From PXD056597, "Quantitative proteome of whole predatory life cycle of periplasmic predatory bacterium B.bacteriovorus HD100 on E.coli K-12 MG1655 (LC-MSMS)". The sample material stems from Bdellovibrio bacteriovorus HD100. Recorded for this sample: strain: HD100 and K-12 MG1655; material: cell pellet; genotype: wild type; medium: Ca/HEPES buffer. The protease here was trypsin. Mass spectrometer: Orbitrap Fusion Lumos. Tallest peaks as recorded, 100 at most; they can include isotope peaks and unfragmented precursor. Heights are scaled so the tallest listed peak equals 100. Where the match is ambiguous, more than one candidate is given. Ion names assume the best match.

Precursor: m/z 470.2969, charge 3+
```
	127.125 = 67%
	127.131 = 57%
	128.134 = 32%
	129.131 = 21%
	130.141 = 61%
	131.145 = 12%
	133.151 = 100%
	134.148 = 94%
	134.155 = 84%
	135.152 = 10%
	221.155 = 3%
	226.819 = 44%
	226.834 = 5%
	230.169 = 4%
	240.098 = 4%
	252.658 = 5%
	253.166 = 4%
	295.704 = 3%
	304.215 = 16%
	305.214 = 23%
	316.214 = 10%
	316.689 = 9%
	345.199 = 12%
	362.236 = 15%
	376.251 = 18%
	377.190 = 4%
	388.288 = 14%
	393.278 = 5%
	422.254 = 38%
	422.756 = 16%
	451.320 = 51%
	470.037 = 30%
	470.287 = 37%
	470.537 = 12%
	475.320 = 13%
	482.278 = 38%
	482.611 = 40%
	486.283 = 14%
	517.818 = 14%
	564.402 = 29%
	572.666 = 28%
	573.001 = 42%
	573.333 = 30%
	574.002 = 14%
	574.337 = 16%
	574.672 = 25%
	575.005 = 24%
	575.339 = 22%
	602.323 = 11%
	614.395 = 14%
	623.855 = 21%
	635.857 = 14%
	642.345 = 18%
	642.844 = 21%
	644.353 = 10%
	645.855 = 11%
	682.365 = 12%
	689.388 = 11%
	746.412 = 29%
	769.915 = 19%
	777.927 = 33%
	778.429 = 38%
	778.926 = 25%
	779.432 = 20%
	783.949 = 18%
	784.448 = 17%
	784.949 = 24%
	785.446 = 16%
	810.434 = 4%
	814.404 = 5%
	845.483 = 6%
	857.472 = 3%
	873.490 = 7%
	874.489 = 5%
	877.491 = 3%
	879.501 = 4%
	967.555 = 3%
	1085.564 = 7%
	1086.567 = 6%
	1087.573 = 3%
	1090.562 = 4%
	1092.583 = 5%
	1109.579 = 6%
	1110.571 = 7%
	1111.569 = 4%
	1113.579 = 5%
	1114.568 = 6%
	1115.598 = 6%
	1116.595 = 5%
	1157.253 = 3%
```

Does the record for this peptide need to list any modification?
Yes (a TMTpro tag on the N-terminus and a TMTpro tag on K8).

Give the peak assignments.
451.320 [y1 +K(+304.21)]; 564.402 [y2 +L]; 376.251 [b1 +(+304.21)-A]; 689.388 [b4 +QQG]; 746.412 [b5 +G]; 845.483 [b6 +V]; 305.214 [cleaved tag]; 127.125 [reporter]; 127.131 [reporter]; 128.134 [reporter]; 129.131 [reporter]; 130.141 [reporter]; 131.145 [reporter]; 133.151 [reporter]; 134.148 [reporter]; 134.155 [reporter]; 135.152 [reporter]

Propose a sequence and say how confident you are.
(+304.21)-AQQGGVLK(+304.21), firm